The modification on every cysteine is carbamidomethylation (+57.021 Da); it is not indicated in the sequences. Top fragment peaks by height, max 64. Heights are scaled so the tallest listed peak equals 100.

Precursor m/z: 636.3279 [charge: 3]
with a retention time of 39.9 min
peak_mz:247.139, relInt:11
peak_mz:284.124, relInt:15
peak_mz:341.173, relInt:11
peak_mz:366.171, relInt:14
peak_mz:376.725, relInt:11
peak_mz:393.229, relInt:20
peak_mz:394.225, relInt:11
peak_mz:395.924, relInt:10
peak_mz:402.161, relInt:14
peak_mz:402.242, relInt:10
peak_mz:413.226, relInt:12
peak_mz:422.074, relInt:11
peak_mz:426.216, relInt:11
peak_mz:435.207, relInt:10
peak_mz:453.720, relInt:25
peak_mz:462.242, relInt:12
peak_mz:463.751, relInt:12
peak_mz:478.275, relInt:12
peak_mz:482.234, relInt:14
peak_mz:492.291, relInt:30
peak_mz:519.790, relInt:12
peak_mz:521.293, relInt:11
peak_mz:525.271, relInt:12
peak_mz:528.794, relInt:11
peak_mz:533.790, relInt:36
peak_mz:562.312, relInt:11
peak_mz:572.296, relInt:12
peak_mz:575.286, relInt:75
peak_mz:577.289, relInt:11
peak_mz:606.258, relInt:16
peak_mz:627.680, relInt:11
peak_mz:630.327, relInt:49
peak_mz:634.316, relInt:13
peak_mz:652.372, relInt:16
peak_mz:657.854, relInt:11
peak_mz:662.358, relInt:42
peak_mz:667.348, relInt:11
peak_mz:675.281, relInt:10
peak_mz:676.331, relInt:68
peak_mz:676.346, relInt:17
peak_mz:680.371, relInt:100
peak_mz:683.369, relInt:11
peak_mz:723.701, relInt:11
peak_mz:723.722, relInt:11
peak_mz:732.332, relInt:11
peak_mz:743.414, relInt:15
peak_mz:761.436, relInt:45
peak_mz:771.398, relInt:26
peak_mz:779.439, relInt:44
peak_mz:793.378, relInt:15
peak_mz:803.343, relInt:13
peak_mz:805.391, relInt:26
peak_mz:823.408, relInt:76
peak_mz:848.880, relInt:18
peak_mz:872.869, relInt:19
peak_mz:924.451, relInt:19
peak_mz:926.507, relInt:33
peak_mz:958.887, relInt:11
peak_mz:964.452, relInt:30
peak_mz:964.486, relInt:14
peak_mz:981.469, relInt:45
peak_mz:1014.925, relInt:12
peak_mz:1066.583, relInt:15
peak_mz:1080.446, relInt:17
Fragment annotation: 575.286: y5, 676.331: y6, 823.408: y7, 924.451: y8, 981.469: y9, 492.291: b5, 680.371: b7, 779.439: b8, 926.507: b9, 805.391: y7-H2O, 453.720: y8-H2O^2, 482.234: y9-H2O^2, 662.358: b7-H2O, 761.436: b8-H2O, 533.790: b11-H2O^2, 652.372: a7, 630.327: precursor-H2O^3
Top hit: VGVHVSTVFGTFTPEMAK, 99%
Mods: none
Theoretical neutral mass: 1905.9659 Da
Explained intensity: 54%
From protein: Oxygen-dependent coproporphyrinogen-III oxidase (hemF, B8GZX1)
Protein positions: 74-91
Organism: Caulobacter vibrioides
Order not shown by the fragments: V1-V5, S6-T7, P14-K18

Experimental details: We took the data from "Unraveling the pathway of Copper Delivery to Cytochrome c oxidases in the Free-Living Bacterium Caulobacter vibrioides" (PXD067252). The analysed material came from Caulobacter vibrioides NA1000. The sample was digested using trypsin. The instrument used was timsTOF Pro.